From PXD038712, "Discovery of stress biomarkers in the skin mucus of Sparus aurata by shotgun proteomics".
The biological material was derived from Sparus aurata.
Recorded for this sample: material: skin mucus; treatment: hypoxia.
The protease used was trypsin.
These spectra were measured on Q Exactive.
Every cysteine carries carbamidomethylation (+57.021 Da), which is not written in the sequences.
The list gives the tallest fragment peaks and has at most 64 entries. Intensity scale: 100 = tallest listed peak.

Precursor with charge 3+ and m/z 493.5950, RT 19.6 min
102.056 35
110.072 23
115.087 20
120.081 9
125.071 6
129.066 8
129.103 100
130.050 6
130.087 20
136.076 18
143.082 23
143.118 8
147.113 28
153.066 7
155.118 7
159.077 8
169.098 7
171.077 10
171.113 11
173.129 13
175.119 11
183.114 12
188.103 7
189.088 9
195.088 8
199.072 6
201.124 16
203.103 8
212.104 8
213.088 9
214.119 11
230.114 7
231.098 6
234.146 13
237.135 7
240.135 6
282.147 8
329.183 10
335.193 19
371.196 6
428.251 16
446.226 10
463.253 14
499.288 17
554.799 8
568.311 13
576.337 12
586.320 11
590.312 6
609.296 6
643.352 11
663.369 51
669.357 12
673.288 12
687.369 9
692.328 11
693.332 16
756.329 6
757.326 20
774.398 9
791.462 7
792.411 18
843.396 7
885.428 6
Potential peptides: {"KEVAASTESLQTSK": "99%"}
Elemental formula: C61H107N17O25
Monoisotopic mass: 1477.7624 Da
Mass error: +0.5 ppm
Share of listed intensity explained: 52%
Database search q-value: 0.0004
Protein: Keratin 15 (krt94, A0A671TYG0)
Protein positions: 314-327
Species: Sparus aurata
Precursor neutral mass: 1477.763 Da
Order not fixed by the main ion series: K1-A4
Peak identities: 129.10 is y1-H2O; 663.37 is y6; 102.06 is imm(E); 147.11 is y1; 130.09 is y1-NH3; 335.19 is y3; 792.41 is y7; 499.29 is b5; 428.25 is b4; 463.25 is y4; 234.15 is y2; 568.31 is b6-H2O; 576.34 is y5; 669.36 is b7-H2O; 586.32 is b6; 446.23 is y4-NH3; 329.18 is internal SLQ; 687.37 is b7; 774.40 is y7-H2O; 212.10 is internal AAS-H2O; 230.11 is internal AAS; 371.20 is internal EVAA; 240.14 is b2-H2O; 885.43 is b9-H2O